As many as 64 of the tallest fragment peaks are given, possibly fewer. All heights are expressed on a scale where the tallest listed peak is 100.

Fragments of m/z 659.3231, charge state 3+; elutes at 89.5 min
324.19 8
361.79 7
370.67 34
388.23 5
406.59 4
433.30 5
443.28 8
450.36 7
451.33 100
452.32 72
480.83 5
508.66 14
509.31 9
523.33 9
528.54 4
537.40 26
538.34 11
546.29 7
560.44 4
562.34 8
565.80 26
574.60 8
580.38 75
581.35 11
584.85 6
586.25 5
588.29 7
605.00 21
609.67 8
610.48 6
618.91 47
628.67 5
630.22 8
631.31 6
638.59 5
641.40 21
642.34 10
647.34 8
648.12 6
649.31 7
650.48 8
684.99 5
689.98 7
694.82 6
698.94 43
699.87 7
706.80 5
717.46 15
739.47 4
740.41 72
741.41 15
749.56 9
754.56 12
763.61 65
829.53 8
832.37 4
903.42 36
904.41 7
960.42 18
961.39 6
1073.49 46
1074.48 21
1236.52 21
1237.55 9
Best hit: GHFFVEDQIYC(cam)EK(tmtpro) [99%]
Modifications: carbamidomethylation on C11 and a TMTpro tag on K13; Mass error: +0.2 ppm; Organism: Homo sapiens
Ions assigned: 451.33 = y1, 580.38 = y2, 740.41 = y3, 763.61 = b12^2, 618.91 = b10^2, 1073.49 = b9, 698.94 = b11^2, 903.42 = y4, 370.67 = y3^2, 537.40 = b9^2, 1074.48 = b9+i, 1236.52 = b10, 960.42 = b8, 717.46 = b6, 741.41 = y3+i, 754.56 = b12-18^2, 581.35 = y2+i, 1237.55 = b10+i, 562.34 = y2-18, 630.22 = y7^2, 324.19 = b3-18, 588.29 = b5, 904.41 = y4+i, 961.39 = b8+i, 694.82 = y8^2, 433.30 = y1-18, 480.83 = b8^2, 832.37 = b7

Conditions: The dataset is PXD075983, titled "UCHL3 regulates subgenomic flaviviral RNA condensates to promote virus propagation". Sample from Homo sapiens. Conditions of this sample: strain: HEK293; material: streptavidin pulldown of cell lysate; extract: biotinylated proteins (BASU proximity labelling, streptavidin enrichment); mixed conditions: ZIKV sfRNA-BoxB or control RNA motif, Zika virus or mock infection. The peptides come from proteins digested with trypsin. The peptide ions were fragmented by CID; the mass spectrometer was Q Exactive HF. Expect fragment mass errors of up to 0.5 m/z.